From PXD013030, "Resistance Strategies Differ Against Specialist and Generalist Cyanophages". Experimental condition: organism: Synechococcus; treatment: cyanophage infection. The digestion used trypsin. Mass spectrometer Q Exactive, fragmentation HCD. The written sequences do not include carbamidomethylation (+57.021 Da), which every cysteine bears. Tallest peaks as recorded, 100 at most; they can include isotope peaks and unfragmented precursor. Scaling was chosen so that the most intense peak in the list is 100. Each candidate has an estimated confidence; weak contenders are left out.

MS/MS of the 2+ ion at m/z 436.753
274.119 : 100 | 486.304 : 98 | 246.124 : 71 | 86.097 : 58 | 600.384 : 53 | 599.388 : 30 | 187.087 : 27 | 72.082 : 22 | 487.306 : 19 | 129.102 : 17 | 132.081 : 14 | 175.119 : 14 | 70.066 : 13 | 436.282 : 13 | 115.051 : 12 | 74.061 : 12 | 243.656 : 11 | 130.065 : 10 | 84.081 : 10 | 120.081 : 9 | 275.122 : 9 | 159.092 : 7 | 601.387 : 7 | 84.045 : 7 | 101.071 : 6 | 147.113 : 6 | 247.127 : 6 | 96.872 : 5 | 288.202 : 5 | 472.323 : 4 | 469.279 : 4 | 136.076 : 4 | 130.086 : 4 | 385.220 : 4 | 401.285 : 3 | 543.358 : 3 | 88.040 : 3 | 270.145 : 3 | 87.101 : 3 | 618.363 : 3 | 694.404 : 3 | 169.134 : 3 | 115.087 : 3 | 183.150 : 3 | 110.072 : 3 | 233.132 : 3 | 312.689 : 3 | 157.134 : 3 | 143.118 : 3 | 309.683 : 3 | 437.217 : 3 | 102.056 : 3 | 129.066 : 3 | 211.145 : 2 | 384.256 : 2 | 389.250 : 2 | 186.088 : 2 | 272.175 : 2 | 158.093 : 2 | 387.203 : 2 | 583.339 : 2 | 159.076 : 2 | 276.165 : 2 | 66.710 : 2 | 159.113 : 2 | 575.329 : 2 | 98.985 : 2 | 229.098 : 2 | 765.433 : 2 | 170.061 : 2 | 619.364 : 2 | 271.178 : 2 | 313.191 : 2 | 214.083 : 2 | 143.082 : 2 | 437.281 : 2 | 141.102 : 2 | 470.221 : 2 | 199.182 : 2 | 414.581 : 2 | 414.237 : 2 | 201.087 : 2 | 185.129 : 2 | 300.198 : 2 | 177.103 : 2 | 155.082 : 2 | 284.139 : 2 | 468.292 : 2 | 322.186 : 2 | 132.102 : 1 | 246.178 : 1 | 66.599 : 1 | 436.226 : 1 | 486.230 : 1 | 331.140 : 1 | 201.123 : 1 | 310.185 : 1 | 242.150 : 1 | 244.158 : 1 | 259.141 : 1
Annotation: 70.066 = P immonium, 74.061 = T immonium, 86.097 = L/I immonium, 87.101 = L/I immonium+i, 158.093 = y1-NH3, 159.092 = W immonium, 175.119 = y1, 183.150 = int. IP-CO, 211.145 = int. IP, 243.656 = y4^2, 244.158 = y4^2+i, 246.124 = a2, 247.127 = a2+i, 259.141 = y2-NH3, 274.119 = b2, 275.122 = b2+i, 276.165 = y2, 300.198 = y5^2, 387.203 = b3, 389.250 = y3, 468.292 = y4-H2O, 469.279 = y4-NH3, 486.304 = y4, 487.306 = y4+i, 599.388 = y5
Likeliest peptide: SWIPLTR, 0.95
Modified residues: none
Chemical formula: C41H65N11O10
Theoretical neutral mass: 871.4916 Da
Bonds covered: 5 of 6
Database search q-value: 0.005
Neutral mass: 871.491 Da
Order not fixed by the main ion series: S1-W2